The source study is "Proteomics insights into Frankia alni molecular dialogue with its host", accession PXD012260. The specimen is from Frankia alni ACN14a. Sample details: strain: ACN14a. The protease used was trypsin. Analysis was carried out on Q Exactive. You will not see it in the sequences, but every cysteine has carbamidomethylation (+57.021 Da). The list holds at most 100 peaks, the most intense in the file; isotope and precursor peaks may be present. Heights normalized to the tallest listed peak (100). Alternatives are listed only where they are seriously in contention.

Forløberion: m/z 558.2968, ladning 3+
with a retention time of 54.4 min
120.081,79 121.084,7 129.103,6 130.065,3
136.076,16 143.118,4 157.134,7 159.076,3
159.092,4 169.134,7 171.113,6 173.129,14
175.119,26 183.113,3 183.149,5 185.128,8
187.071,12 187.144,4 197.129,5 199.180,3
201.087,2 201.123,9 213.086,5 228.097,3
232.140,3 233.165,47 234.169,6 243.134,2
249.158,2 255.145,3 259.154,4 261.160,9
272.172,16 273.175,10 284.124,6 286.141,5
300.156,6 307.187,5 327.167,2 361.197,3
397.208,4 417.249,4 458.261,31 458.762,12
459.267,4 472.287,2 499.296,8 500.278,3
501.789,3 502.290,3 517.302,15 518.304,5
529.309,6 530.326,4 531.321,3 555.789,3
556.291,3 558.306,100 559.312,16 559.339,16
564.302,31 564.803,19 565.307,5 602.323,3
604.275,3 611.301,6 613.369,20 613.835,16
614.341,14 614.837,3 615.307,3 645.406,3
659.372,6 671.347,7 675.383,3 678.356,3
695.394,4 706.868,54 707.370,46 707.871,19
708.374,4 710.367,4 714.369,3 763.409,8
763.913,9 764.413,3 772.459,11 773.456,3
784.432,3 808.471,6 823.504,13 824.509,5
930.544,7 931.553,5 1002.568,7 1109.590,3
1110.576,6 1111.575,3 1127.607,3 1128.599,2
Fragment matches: 120.081 Imm-F, 706.868 y12++, 233.165 a2, 707.370 y12++ M+1, 458.261 y7++, 564.302 y9++, 175.119 y1, 564.803 y9++ M+1, 707.871 y12++ M+2, 613.835 y10++, 517.302 y3, 614.341 y10++ M+1, 458.762 y7++ M+1, 187.071 int. GE, 261.160 b2, 763.913 y13++ M+1, 763.409 y13++, 185.128 int. AL, 121.084 Imm-F M+1, 157.134 int. AL-CO, 169.134 int. VP-CO, 284.124 int. PDA, 234.169 a2 M+1, 1110.576 y9-NH3, 300.156 int. LGE, 611.301 int. PDALVD, 171.113 int. LG, 286.141 int. GEV, 518.304 y3 M+1, 565.307 y9++ M+2, 213.086 int. PD, 197.129 int. VP, 459.267 y7++ M+2, 159.092 Imm-W, 259.154 y3++, 708.374 y12++ M+3, 397.208 int. PDAL, 143.118 int. LG-CO, 614.837 y10++ M+2, 159.076 int. GE-CO, 555.789 y9-NH3++, 714.369 y5-NH3, 500.278 y3-NH3, 556.291 y9-NH3++ M+1, 1111.575 y9-NH3 M+1, 1109.590 y9-H2O, 764.413 y13++ M+2, 678.356 y11++
Peptide candidates:
#1 FLGEVPDALVDWRR - 0.99
Modified residues: none
Theoretical neutral mass: 1671.8733 Da
Precursor error: -2.8 ppm
Share of listed intensity explained: 60%
Bond coverage: 8 of 13
Organism: Frankia alni
Stretches of unproven order: P6-D7, A8-D11, W12-R13